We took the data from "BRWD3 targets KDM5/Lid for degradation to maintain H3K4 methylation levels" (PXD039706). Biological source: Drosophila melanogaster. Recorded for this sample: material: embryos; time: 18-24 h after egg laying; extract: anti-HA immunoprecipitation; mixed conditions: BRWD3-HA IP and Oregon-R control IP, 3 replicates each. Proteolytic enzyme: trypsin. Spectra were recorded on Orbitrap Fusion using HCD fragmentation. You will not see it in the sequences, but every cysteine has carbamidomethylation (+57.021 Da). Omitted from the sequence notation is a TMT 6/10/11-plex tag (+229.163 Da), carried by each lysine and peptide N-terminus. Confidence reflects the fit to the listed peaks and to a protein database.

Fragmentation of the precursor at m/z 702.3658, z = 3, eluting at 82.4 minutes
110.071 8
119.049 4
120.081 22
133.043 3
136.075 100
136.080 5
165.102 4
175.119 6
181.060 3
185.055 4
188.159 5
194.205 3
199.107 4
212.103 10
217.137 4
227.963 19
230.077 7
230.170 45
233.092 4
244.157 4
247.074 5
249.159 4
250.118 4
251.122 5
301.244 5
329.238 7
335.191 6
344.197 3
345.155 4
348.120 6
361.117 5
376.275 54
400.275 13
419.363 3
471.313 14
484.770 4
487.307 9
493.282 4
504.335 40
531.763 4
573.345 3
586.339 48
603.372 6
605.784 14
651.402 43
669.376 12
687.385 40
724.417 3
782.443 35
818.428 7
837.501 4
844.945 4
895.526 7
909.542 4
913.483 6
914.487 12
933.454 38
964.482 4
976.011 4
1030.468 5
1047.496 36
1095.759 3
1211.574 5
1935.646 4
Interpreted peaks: y1 at 376.275 | y2 at 504.335 | y3 at 651.402 | y4 at 782.443 | y5 at 895.526 | b1 at 329.238 | b2 at 400.275 | b3 at 471.313 | b4 at 586.339 | b5 at 687.385 | b6 at 818.428 | b7 at 933.454 | b8 at 1047.496 | y2-NH3 at 487.307 | y2-NH3^2 at 244.157 | b5-H2O at 669.376 | b8-NH3 at 1030.468 | a1 at 301.244 | int. DN at 230.077 | int. MD at 247.074 | int. DTM at 348.120 | int. MDN at 361.117 | imm. F at 120.081 | imm. Y at 136.075 | tag ion at 230.170
Ranked matches:
* VAADTMDNYLMFQK, probability 99%
Chemical formula: C88[13C]8H151N19[15N]2O27S2
Precursor mass error: +0.8 ppm
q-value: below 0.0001
Precursor neutral mass: 2104.076 Da